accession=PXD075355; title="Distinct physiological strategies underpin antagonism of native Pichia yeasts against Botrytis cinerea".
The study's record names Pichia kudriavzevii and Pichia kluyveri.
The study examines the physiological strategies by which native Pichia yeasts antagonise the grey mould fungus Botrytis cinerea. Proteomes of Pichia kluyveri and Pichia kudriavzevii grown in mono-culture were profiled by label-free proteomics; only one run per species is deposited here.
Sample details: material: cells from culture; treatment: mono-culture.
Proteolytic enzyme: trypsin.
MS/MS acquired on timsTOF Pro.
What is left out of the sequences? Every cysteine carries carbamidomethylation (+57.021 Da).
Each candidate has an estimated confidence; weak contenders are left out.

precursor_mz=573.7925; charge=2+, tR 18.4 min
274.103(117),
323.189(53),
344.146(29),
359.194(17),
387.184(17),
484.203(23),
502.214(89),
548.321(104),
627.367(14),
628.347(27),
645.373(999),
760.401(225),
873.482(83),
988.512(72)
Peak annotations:
mz,ion
548.321,y4
645.373,y5
323.189,y5 2+
760.401,y6
873.482,y7
988.512,y8
274.103,b3
387.184,b4
502.214,b5
628.347,y5-NH3
484.203,b5-H2O
359.194,a4
344.146,DLD internal
Candidate sequences:
* SADLDPPYLR | 99%
Theoretical neutral mass: 1145.5717 Da | Error: -1.1 ppm | Share of listed intensity explained: 99% | Bonds covered: 5 of 9 | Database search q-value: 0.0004 | Observed mass: 1145.570 Da